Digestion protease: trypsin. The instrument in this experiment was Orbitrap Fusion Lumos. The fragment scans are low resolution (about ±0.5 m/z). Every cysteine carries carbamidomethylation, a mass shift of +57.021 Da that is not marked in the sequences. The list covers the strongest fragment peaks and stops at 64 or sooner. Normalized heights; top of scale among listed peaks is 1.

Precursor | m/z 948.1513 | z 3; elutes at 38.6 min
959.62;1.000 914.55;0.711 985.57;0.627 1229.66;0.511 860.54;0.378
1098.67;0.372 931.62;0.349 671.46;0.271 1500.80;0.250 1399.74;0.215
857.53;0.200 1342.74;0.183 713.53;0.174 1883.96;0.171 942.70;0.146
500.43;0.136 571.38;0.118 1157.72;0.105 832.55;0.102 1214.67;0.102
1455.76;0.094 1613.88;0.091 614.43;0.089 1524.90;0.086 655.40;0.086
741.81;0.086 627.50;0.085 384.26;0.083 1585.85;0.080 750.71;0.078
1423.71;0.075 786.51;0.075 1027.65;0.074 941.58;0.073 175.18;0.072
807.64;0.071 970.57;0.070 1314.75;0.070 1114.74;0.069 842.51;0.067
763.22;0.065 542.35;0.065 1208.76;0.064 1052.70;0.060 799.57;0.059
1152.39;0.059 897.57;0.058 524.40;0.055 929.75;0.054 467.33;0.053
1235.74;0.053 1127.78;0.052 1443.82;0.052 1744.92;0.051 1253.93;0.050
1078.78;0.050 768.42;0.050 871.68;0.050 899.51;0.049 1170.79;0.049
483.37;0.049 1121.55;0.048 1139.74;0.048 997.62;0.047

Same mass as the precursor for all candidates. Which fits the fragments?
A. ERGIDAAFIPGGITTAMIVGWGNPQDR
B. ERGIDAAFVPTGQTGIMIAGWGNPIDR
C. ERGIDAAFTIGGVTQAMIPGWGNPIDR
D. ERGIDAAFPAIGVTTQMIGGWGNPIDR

ERGIDAAFVPTGQTGIMIAGWGNPIDR, labeled B. b and y ions that find a matching peak: 9 for A, 27 for B, 11 for C and 12 for D.

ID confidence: firm
What each peak is: y1 = 175.18; y4-NH3 = 483.37; y4 = 500.43; b5 = 571.38; y5 = 614.43; y6 = 671.46; b7 or b14-H2O++ = 713.53; b15-H2O++ or y14-H2O++ = 741.81; b16++ = 807.64; a8 = 832.55; b8-H2O = 842.51; y7 = 857.53; b8 = 860.54; y8-NH3 = 897.57; y8 = 914.55; b18++ = 929.75; a9 = 931.62; b9-H2O = 941.58; y18++ = 942.70; b9 = 959.62; y9 = 985.57; y10 = 1098.67; y22-H2O++ = 1127.78; b11-H2O = 1139.74; b11 = 1157.72; b12 = 1214.67; y11 = 1229.66; y12 or b13 = 1342.74; y13 = 1399.74; b14 = 1443.82; b15 or y14 = 1500.80; b16 = 1613.88; b17 = 1744.92; y18 = 1883.96